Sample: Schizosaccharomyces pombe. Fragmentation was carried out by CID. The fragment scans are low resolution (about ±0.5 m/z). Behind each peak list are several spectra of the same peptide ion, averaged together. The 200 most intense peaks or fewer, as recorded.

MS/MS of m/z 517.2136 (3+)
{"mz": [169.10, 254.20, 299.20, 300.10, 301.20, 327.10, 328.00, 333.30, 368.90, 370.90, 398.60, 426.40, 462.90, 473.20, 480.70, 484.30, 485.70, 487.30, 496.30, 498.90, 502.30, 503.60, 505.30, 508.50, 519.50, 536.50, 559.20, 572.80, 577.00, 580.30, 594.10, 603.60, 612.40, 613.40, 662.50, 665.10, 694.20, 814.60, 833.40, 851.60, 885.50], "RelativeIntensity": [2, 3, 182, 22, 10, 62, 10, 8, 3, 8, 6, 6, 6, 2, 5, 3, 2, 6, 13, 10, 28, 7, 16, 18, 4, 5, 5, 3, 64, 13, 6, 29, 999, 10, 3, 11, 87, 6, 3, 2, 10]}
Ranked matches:
1. YYADGEDAYAM[Oxidation]HK	90%
Calculated monoisotopic mass: 1548.6191 Da | Bonds covered: 4 of 12 | Protein's organism: Schizosaccharomyces pombe | Residues whose order the peaks leave open: D4-Y9, A10-K13
Annotation: 299.20 (a2) | 327.10 (b2) | 502.30 (y4) | 577.00 (y10 2+) | 603.60 (y11-H2O 2+) | 612.40 (y11 2+) | 694.20 (y12 2+)